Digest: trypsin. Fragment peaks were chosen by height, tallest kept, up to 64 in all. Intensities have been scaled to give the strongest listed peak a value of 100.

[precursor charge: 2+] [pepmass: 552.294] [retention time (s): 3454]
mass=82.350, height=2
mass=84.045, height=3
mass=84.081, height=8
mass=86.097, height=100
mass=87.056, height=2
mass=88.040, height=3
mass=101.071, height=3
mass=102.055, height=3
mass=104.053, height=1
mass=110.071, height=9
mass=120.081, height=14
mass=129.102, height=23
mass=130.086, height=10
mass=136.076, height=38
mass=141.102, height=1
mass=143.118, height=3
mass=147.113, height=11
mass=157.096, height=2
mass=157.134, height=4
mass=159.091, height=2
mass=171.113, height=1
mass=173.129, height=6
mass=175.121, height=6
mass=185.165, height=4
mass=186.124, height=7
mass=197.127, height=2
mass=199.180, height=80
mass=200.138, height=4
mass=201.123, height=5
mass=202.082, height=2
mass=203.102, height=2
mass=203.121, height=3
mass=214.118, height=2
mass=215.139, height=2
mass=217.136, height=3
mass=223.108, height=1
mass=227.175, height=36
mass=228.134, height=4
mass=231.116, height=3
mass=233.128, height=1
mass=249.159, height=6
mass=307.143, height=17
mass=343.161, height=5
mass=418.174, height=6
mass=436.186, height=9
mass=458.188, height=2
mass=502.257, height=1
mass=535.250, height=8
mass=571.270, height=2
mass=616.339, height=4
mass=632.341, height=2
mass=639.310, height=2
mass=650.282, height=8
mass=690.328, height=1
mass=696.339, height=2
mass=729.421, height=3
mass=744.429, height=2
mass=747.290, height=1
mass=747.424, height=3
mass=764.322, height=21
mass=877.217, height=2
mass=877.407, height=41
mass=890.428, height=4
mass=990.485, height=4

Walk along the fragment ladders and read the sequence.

The precursor is at m/z 552.294, its charge is 2+, and its neutral mass is 1102.573 Da.

The y series is read from the C-terminus and starts from water plus a proton (19.018):
y1 147.113: +128.095 = K
y2 307.143: +160.030 = C(+57.02)
y3 436.186: +129.043 = E
y4 535.250: +99.064 = V
y5 650.282: +115.032 = D
y6 764.322: +114.040 = N
y7 877.407: +113.085 = L/I
y8 990.485: +113.078 = L/I
MH+ minus the last y ion: 113.10 = L/I

Result: LIINDVEC(cam)K, 1102.569 Da (calculated). Caveat: nothing in these steps tells L from I.

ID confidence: very high, 99%
Assigned peaks:
m/z 84.045: immonium E-H2O
m/z 84.081: immonium K-NH3
m/z 86.097: immonium L/I
m/z 87.056: immonium N
m/z 88.040: immonium D
m/z 102.055: immonium E
m/z 129.102: y_1-H2O
m/z 130.086: y_1-NH3
m/z 147.113: y_1
m/z 199.180: a_2
m/z 200.138: IN-CO internal
m/z 227.175: b_2
m/z 228.134: IN internal
m/z 307.143: y_2
m/z 343.161: IND internal
m/z 418.174: y_3-H2O
m/z 436.186: y_3
m/z 458.188: NDVE internal
m/z 535.250: y_4
m/z 650.282: y_5
m/z 747.290: y_6-NH3
m/z 764.322: y_6
m/z 877.407: y_7
m/z 990.485: y_8